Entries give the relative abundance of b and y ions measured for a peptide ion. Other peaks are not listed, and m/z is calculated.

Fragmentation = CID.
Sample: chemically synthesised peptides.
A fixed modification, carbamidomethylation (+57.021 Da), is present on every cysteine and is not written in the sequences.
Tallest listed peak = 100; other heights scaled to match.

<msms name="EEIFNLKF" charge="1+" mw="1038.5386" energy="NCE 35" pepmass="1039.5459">
<moz>910.503 874.467 781.461 746.372 668.377 633.288 521.308 519.245 407.265 372.177</moz>
<intensity>13.7 50.5 43.2 100.0 32.6 34.7 23.2 4.2 12.6 15.8</intensity>
<ion>"y7" "b7" "y6" "b6" "y5" "b5" "y4" "b4" "y3" "b3"</ion>
</msms>

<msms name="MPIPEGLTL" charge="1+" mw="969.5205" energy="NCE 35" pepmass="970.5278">
<moz>839.487 742.435 738.385 629.350 625.301 568.280 342.185</moz>
<intensity>19.0 10.0 22.0 100.0 4.0 4.0 2.0</intensity>
<ion>"y8" "y7" "b7" "y6" "b6" "b5" "b3"</ion>
</msms>

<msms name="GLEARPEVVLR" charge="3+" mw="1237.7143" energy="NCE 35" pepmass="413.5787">
<moz>534.812 470.290 434.772 356.721 300.155 171.113</moz>
<intensity>100.0 13.0 1.0 3.0 2.0 10.0</intensity>
<ion>"y9^2+" "y8^2+" "y7^2+" "y6^2+" "b3" "b2"</ion>
</msms>

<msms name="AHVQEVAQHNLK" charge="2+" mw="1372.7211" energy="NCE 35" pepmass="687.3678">
<moz>1227.623 1165.632 1114.539 1066.564 1000.496 938.505 863.437 809.463 735.378 710.394 664.341 651.849 639.357 614.315 583.320 565.273 557.773 533.786 511.299 500.752 469.756 436.230 432.222 374.240 308.172 260.197 209.103</moz>
<intensity>9.8 100.0 19.5 85.4 31.7 68.3 68.3 63.4 46.3 68.3 87.8 78.0 78.0 61.0 46.3 58.5 70.8 9.8 61.0 7.3 2.4 29.3 14.6 21.9 85.4 4.9 41.5</intensity>
<ion>"b11" "y10" "b10" "y9" "b9" "y8" "b8" "y7" "b7" "y6" "b6" "y11^2+" "y5" "b11^2+" "y10^2+" "b5" "b10^2+" "y9^2+" "y4" "b9^2+" "y8^2+" "b4" "b8^2+" "y3" "b3" "y2" "b2"</ion>
</msms>

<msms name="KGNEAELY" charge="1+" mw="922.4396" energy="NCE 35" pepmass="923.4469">
<moz>795.352 742.373 629.289 500.246 429.209 424.208 300.167</moz>
<intensity>2.0 100.0 33.0 12.0 8.0 1.0 1.0</intensity>
<ion>"y7" "b7" "b6" "b5" "b4" "y3" "b3"</ion>
</msms>

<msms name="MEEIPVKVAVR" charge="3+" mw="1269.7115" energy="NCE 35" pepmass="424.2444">
<moz>768.509 572.388 570.343 505.821 503.217 444.293 441.300 390.133 384.758 345.224 286.698 261.090</moz>
<intensity>3.0 2.0 100.0 46.0 1.0 4.0 9.0 2.0 12.0 2.0 1.0 8.0</intensity>
<ion>"y7" "y5" "y10^2+" "y9^2+" "b4" "y4" "y8^2+" "b3" "y7^2+" "y3" "y5^2+" "b2"</ion>
</msms>

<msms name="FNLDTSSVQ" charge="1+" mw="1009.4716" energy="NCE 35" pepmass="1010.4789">
<moz>864.410 863.411 765.341 749.368 678.309 636.284 591.277 521.257 490.230 375.203</moz>
<intensity>100.0 1.0 16.0 11.0 9.0 3.0 7.0 5.0 4.0 2.0</intensity>
<ion>"b8" "y8" "b7" "y7" "b6" "y6" "b5" "y5" "b4" "b3"</ion>
</msms>

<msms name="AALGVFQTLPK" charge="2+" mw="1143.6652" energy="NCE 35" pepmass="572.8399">
<moz>1002.598 998.567 901.514 889.514 832.493 788.430 733.424 687.382 586.356 559.324 537.321 501.803 458.297 445.261 416.750 412.255 367.216 357.250 313.187 256.166 244.166</moz>
<intensity>5.0 4.0 53.0 44.0 17.0 19.0 100.0 9.0 14.0 12.0 10.0 94.0 15.0 2.0 3.0 34.0 7.0 20.0 10.0 6.0 37.0</intensity>
<ion>"y9" "b10" "b9" "y8" "y7" "b8" "y6" "b7" "y5" "b6" "y10^2+" "y9^2+" "y4" "y8^2+" "y7^2+" "b5" "y6^2+" "y3" "b4" "b3" "y2"</ion>
</msms>

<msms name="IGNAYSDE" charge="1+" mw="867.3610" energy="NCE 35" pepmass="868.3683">
<moz>755.284 721.315 698.263 606.288 584.220 519.256 513.183 356.193 350.119 285.156 263.087</moz>
<intensity>8.0 100.0 17.0 19.0 9.0 68.0 39.0 16.0 3.0 6.0 4.0</intensity>
<ion>"y7" "b7" "y6" "b6" "y5" "b5" "y4" "b4" "y3" "b3" "y2"</ion>
</msms>

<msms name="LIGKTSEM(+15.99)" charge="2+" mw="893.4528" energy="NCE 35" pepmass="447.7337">
<moz>781.376 729.414 668.292 483.176 412.292 391.192 227.175 166.053</moz>
<intensity>4.0 4.0 100.0 1.0 1.0 3.0 26.0 2.0</intensity>
<ion>"y7" "b7" "y6" "y4" "b4" "y7^2+" "b2" "y1"</ion>
</msms>

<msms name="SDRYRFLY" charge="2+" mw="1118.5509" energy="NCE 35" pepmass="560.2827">
<moz>938.484 761.398 678.332 598.335 522.231 516.767 469.746 459.253 413.204 359.167 339.670 295.165 261.619 182.081</moz>
<intensity>2.0 9.0 1.0 3.0 1.0 1.0 20.0 100.0 8.0 4.0 10.0 2.0 2.0 5.0</intensity>
<ion>"b7" "y5" "b5" "y4" "b4" "y7^2+" "b7^2+" "y6^2+" "b6^2+" "b3" "b5^2+" "y2" "b4^2+" "y1"</ion>
</msms>

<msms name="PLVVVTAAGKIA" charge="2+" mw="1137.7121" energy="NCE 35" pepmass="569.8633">
<moz>1049.672 936.588 928.583 829.514 808.493 751.471 730.446 680.434 631.377 609.397 530.330 525.340 521.337 508.349 468.797 464.795 459.293 409.281 388.255 331.234 310.213 211.144 203.139</moz>
<intensity>3.0 61.0 9.0 9.0 6.0 10.0 10.0 6.0 10.0 8.0 9.0 100.0 3.0 13.0 54.0 2.0 9.0 8.0 6.0 2.0 8.0 7.0 5.0</intensity>
<ion>"b11" "b10" "y10" "y9" "b9" "b8" "y8" "b7" "y7" "b6" "y6" "b11^2+" "y11^2+" "b5" "b10^2+" "y10^2+" "y5" "b4" "y4" "y3" "b3" "b2" "y2"</ion>
</msms>

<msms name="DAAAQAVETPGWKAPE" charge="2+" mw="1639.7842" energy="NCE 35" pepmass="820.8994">
<moz>1396.686 1325.648 1312.653 1197.553 1184.595 1113.557 1014.489 1011.474 954.453 885.446 857.400 784.399 763.386 756.352 747.373 727.867 698.846 692.349 687.346 663.328 656.830 630.325 627.310 592.801 557.282 528.241 457.204 444.245 329.146 316.150 258.108 245.113</moz>
<intensity>100.0 16.0 3.0 36.0 11.0 15.0 23.0 3.0 1.0 30.0 44.0 80.0 9.0 20.0 17.0 2.0 15.0 6.0 3.0 1.0 4.0 5.0 14.0 1.0 1.0 8.0 3.0 25.0 2.0 13.0 2.0 25.0</intensity>
<ion>"b14" "b13" "y12" "b12" "y11" "y10" "y9" "b11" "b10" "y8" "b9" "y7" "y15^2+" "b8" "b15^2+" "y14^2+" "b14^2+" "y13^2+" "y6" "b13^2+" "y12^2+" "y5" "b7" "y11^2+" "y10^2+" "b6" "b5" "y4" "b4" "y3" "b3" "y2"</ion>
</msms>